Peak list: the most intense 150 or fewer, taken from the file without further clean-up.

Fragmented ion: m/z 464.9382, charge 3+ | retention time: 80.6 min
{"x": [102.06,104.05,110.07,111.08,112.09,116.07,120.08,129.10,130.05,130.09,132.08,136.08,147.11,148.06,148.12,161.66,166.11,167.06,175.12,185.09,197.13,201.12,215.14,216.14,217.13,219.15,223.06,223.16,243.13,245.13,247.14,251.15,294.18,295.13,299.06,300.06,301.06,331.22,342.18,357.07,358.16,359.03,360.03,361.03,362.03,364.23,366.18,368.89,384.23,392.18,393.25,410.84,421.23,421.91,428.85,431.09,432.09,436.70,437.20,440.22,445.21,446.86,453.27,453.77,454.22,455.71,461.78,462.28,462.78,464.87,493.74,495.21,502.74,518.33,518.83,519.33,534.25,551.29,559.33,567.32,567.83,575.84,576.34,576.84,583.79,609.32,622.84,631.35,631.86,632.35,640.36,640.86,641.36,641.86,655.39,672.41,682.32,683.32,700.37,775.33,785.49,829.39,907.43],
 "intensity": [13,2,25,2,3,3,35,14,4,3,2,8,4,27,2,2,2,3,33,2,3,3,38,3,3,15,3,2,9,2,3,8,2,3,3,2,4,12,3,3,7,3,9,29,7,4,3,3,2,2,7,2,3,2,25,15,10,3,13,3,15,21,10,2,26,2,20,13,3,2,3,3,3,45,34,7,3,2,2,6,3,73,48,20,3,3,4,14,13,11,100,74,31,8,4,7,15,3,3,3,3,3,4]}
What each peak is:
- y(1), 175.12
- y(2), 331.22
- y(2)++, 166.11
- y(4), 559.33
- y(5), 672.41
- y(6)++, 393.25
- y(7)++, 461.78
- y(8)++, 518.33
- y(9)++, 575.84
- y(9)+++, 384.23
- y(10)++, 640.36
- b(2), 243.13
- b(3), 358.16
- y(5)-NH3, 655.39
- y(7)-NH3++, 453.27
- y(9)-NH3++, 567.32
- y(10)-H2O++, 631.35
- a(2), 215.14
- internal-LH-CO, 223.16
- internal-LH, 251.15
- internal-LHL, 364.23
- internal-DLH, 366.18
- E immonium, 102.06
- H immonium, 110.07
- R-NH3 immonium, 112.09
- H immonium M+1, 111.08
- a(2) M+1, 216.14
- y(7)-NH3++ M+1, 453.77
- y(7)++ M+1, 462.28
- y(7)++ M+2, 462.78
- y(8)++ M+1, 518.83
- y(8)++ M+2, 519.33
- y(9)-NH3++ M+1, 567.83
- y(9)++ M+1, 576.34
- y(9)++ M+2, 576.84
- y(10)-H2O++ M+1, 631.86
- y(10)++ M+1, 640.86
- y(10)++ M+2, 641.36
Candidate: IEDLHLLVERR (confident)
Elemental formula: C61H105N19O18
Error: +3.1 ppm
Backbone bonds with an ion: 9 of 10
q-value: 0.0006
Source protein: Autotaxin (Enpp2, Q9R1E6)
Residues: 440-450
Taxon: Mus musculus
Observed mass: 1391.793 Da

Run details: The sample is from Mus musculus. Digestion enzyme: trypsin. Instrument: Q Exactive (fragmentation by HCD).